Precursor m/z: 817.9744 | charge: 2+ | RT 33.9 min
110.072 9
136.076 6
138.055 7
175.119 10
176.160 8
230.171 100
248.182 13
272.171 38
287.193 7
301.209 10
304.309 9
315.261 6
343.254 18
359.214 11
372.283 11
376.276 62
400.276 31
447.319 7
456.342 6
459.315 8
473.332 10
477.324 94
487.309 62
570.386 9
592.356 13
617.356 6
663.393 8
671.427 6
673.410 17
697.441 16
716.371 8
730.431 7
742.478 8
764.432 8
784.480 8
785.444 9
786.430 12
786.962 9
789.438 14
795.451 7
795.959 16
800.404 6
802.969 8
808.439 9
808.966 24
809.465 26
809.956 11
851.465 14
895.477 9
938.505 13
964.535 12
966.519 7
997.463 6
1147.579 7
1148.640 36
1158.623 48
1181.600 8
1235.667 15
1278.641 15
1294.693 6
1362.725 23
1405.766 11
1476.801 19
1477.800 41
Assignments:
- y1, 376.28
- y2, 477.32
- y3, 592.36
- y4, 663.39
- y5, 764.43
- y6, 851.47
- y7, 938.51
- y9, 1148.64
- y10, 1235.67
- b1, 287.19
- b2, 400.28
- b3, 487.31
- b5, 697.44
- b6, 784.48
- b10, 1158.62
- a2, 372.28
- a3, 459.32
- p-H2O++, 808.97
- p-NH3++, 809.47
- intact tag, 230.17
Candidates:
* [TMT6plex]-GLSPLSSTADTK[TMT6plex] | 0.99
Elemental formula: C65[13C]8H125N15[15N]2O24 | Monoisotopic mass: 1633.9292 Da | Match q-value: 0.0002 | Protein's organism: Rattus norvegicus | Observed mass: 1633.934 Da

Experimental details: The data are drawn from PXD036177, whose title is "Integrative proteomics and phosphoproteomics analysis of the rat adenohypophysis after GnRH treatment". Species sampled: Rattus norvegicus. Sample details: material: adenohypophysis; multiplexed conditions: negative control and GnRH (gonadorelin) treated. Proteins were proteolysed with trypsin. Recorded with HCD fragmentation (instrument: Q Exactive HF).